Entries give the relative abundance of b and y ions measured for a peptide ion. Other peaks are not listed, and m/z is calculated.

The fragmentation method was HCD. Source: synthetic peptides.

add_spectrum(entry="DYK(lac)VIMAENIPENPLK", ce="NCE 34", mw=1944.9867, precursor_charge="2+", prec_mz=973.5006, mz=np.array([147.113, 260.197, 357.250, 471.293, 600.335, 697.388, 810.472, 924.515, 1053.557, 1124.595]), intensity=np.array([80, 28, 352, 199, 33, 1000, 100, 84, 135, 188]), label=["y1", "y2", "y3", "y4", "y5", "y6", "y7", "y8", "y9", "y10"])

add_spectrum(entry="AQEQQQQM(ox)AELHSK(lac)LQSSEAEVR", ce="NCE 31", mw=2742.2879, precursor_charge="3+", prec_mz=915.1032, mz=np.array([175.119, 200.103, 302.158, 329.146, 403.230, 453.220, 457.204, 474.267, 585.263, 603.310, 690.342, 713.321, 721.865, 777.374, 778.407, 878.447, 905.432, 951.965, 1015.994, 1018.516, 1059.452, 1080.024, 1135.521, 1144.053, 1208.082, 1218.632, 1235.561, 1272.603, 1305.664, 1442.723, 1555.807, 1684.850, 1755.887]), intensity=np.array([683, 1000, 33, 287, 295, 25, 469, 200, 203, 51, 189, 47, 93, 521, 161, 388, 669, 424, 313, 311, 87, 230, 266, 283, 155, 55, 20, 165, 405, 185, 128, 24, 20]), label=["y1", "b2", "y5 2+", "b3", "y3", "y8 2+", "b4", "y4", "b5", "y5", "y6", "b6", "y12 2+", "y7", "y13 2+", "y15 2+", "y8", "y16 2+", "y17 2+", "y9", "b9", "y18 2+", "b19 2+", "y19 2+", "y20 2+", "y10", "b21 2+", "y21 2+", "y11", "y12", "y13", "y14", "y15"])

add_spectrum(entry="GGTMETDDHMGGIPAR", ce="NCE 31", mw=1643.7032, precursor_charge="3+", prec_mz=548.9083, mz=np.array([115.050, 172.108, 175.119, 216.098, 246.156, 257.161, 343.209, 347.138, 419.721, 456.293, 477.235, 513.314, 534.748, 570.336, 585.272, 649.793, 701.376, 715.314, 765.837, 794.348, 838.435, 944.341, 1068.489]), intensity=np.array([75, 43, 887, 307, 65, 20, 576, 4, 196, 52, 214, 86, 142, 649, 542, 1000, 358, 302, 31, 10, 62, 20, 37]), label=["b2", "y3 2+", "y1", "b3", "y2", "y5 2+", "y3", "b4", "y8 2+", "y4", "y9 2+", "y5", "y10 2+", "y6", "y11 2+", "y12 2+", "y7", "y13 2+", "y14 2+", "y15 2+", "y8", "b9", "y10"])

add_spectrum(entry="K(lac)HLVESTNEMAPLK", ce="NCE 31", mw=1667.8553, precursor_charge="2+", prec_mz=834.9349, mz=np.array([147.113, 260.197, 338.182, 357.250, 428.287, 434.232, 451.266, 550.335, 555.775, 559.327, 621.295, 679.377, 688.370, 705.340, 734.877, 766.409, 802.413, 867.457, 903.460, 990.492, 1110.543, 1119.535, 1218.604, 1241.583, 1312.620, 1331.688, 1409.673, 1468.746, 1522.757]), intensity=np.array([316, 68, 1000, 475, 107, 16, 458, 151, 108, 64, 2, 137, 118, 25, 184, 19, 34, 5, 51, 132, 69, 229, 207, 55, 133, 278, 2, 2, 6]), label=["y1", "y2", "b2", "y3", "y4", "b7 2+", "b3", "b4", "b9 2+", "y5", "b10 2+", "b5", "y6", "b12 2+", "y13 2+", "b6", "y7", "b7", "y8", "y9", "b9", "y10", "y11", "b10", "b11", "y12", "b12", "y13", "b13"])

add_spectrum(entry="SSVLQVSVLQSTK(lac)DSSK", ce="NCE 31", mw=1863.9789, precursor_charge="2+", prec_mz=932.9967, mz=np.array([147.113, 175.071, 234.145, 274.140, 321.177, 387.224, 436.204, 515.282, 614.351, 636.320, 701.383, 715.398, 737.368, 800.451, 816.428, 824.400, 859.944, 889.481, 913.535, 952.458, 1065.542, 1164.611, 1251.643, 1350.711, 1478.770, 1591.854]), intensity=np.array([244, 81, 35, 806, 154, 386, 190, 540, 240, 321, 94, 39, 283, 80, 57, 383, 20, 705, 29, 363, 557, 265, 1000, 349, 92, 60]), label=["y1", "b2", "y2", "b3", "y3", "b4", "y4", "b5", "b6", "y5", "b7", "b13 2+", "y6", "b8", "b15 2+", "y7", "b16 2+", "y16 2+", "b9", "y8", "y9", "y10", "y11", "y12", "y13", "y14"])

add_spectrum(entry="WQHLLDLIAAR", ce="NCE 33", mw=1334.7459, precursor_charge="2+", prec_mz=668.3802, mz=np.array([175.119, 246.156, 315.145, 317.193, 430.277, 452.204, 453.745, 511.311, 543.361, 658.388, 771.472, 884.556, 1021.615, 1149.674]), intensity=np.array([370, 40, 133, 75, 79, 337, 60, 681, 413, 287, 1000, 742, 855, 63]), label=["y1", "y2", "b2", "y3", "y4", "b3", "b7 2+", "y9 2+", "y5", "y6", "y7", "y8", "y9", "y10"])

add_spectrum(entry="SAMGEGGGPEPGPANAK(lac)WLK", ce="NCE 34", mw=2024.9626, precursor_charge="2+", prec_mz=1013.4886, mz=np.array([147.113, 159.076, 260.197, 347.138, 446.276, 577.322, 646.392, 690.370, 999.562, 1056.584, 1153.636, 1379.732]), intensity=np.array([279, 76, 151, 104, 216, 244, 156, 105, 210, 150, 1000, 160]), label=["y1", "b2", "y2", "b4", "y3", "y10 2+", "y4", "y12 2+", "y8", "y9", "y10", "y12"])

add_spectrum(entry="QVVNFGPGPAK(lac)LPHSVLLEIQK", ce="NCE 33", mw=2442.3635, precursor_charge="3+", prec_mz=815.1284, mz=np.array([138.089, 147.113, 228.134, 259.153, 275.171, 327.203, 388.255, 441.246, 517.298, 533.816, 582.343, 588.314, 630.382, 645.336, 689.380, 738.943, 743.466, 774.461, 799.410, 822.988, 842.535, 851.499, 900.025, 928.536, 929.567, 967.500, 1002.070, 1059.091, 1066.625, 1108.625, 1163.678, 1276.762, 1377.753, 1476.878, 1547.916, 1644.968, 1701.990, 1799.043]), intensity=np.array([29, 171, 531, 24, 207, 209, 213, 89, 141, 57, 91, 31, 119, 30, 42, 65, 103, 30, 21, 194, 38, 101, 461, 402, 267, 32, 95, 68, 92, 38, 1000, 221, 20, 82, 27, 71, 46, 21]), label=["y2 2+", "y1", "b2", "y4 2+", "y2", "b3", "y3", "b4", "y4", "y9 2+", "y10 2+", "b5", "y5", "b6", "b13 2+", "y12 2+", "y6", "y13 2+", "b8", "y14 2+", "y7", "y15 2+", "y16 2+", "y17 2+", "y8", "b10", "y18 2+", "y19 2+", "y9", "y20 2+", "y10", "y11", "b13", "y12", "y13", "y14", "y15", "y16"])

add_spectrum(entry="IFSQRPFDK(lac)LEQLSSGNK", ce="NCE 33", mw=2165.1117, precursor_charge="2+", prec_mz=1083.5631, mz=np.array([147.113, 261.156, 261.160, 318.177, 405.209, 492.241, 605.325, 733.384, 991.500, 1175.627]), intensity=np.array([1000, 320, 320, 511, 586, 998, 290, 296, 599, 305]), label=["y1", "y2", "b2", "y3", "y4", "y5", "y6", "y7", "b8", "y10"])

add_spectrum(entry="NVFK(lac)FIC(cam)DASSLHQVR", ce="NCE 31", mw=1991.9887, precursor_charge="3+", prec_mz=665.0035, mz=np.array([175.119, 214.119, 270.156, 274.187, 326.698, 361.187, 370.214, 402.246, 411.231, 413.730, 449.249, 506.762, 539.305, 561.303, 652.389, 727.853, 739.421, 816.912, 821.456, 826.453, 897.490, 909.946, 981.486, 1012.517]), intensity=np.array([414, 1000, 138, 162, 16, 281, 36, 267, 29, 86, 130, 79, 500, 63, 106, 3, 219, 22, 24, 342, 363, 7, 2, 383]), label=["y1", "b2", "y4 2+", "y2", "y5 2+", "b3", "y6 2+", "y3", "b6 2+", "y7 2+", "y8 2+", "y9 2+", "y4", "b4", "y5", "b12 2+", "y6", "y13 2+", "b6", "y7", "y8", "b15 2+", "b7", "y9"])